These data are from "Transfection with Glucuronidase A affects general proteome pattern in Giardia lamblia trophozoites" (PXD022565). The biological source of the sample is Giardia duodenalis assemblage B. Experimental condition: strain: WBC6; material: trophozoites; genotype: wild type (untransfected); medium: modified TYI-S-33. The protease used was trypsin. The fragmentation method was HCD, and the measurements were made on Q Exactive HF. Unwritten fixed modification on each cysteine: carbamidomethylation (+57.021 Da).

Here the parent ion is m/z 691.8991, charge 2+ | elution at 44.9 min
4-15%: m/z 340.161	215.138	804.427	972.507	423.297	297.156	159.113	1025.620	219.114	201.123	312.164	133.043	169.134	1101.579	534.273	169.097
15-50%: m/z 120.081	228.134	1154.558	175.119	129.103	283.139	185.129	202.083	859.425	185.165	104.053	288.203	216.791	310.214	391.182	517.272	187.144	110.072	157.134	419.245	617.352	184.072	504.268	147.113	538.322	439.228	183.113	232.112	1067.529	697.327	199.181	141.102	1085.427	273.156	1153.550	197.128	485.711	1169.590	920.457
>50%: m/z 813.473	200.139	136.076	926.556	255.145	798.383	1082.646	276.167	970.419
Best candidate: GGSVGVLPVLLDEK
Confidence: 50%
Lower-ranked matches: GGSVGVLPVLIDEK, 50%
Precursor neutral mass: 1381.784 Da
Peaks accounted for (top candidate): {"y1-H2O": 129.103, "y1": 147.113, "b3-H2O": 184.072, "b3": 202.083, "b4-H2O": 283.139, "int VLP": 310.214, "b5-H2O": 340.161, "y3": 391.182, "int LPVL": 423.297, "b6-H2O": 439.228, "y4": 504.268, "int PVLLD": 538.322, "y5": 617.352, "y7": 813.473, "y8": 926.556, "y9": 1025.620, "y10": 1082.646}